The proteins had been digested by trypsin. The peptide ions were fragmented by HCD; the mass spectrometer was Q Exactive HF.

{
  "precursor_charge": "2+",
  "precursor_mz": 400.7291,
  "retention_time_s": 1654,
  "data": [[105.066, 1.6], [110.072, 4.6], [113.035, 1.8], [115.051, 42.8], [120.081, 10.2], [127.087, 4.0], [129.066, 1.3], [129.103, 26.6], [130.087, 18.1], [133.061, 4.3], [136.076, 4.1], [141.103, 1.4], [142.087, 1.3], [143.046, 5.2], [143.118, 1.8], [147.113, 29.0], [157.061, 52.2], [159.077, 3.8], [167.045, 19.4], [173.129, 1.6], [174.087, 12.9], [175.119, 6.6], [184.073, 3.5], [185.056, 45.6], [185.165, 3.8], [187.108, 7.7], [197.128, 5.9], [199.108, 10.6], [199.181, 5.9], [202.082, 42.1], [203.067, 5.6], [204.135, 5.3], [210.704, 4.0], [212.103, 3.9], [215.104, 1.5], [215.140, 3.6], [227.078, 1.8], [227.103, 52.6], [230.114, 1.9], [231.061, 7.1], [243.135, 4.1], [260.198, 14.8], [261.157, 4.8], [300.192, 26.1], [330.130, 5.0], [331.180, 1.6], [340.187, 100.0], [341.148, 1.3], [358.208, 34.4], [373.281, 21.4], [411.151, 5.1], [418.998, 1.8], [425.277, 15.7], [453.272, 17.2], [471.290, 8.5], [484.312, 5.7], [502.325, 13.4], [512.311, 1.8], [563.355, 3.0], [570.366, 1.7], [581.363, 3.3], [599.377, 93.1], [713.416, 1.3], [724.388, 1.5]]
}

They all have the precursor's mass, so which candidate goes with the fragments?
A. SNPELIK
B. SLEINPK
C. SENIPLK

Which one? A, SNPELIK. How many b and y ions does each candidate match? 8 for A, 4 for B and 3 for C.

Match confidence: 0.99
Explained peaks:
- 147.113: y1
- 260.198: y2
- 373.281: y3
- 502.325: y4
- 599.377: y5
- 300.192: y5^2+
- 713.416: y6
- 202.082: b2
- 129.103: y1-H2O
- 130.087: y1-NH3
- 484.312: y4-H2O
- 581.363: y5-H2O
- 184.073: b2-H2O
- 185.056: b2-NH3
- 411.151: b4-NH3
- 174.087: a2
- 340.187: internal PEL
- 341.148: internal NPE
- 453.272: internal PELI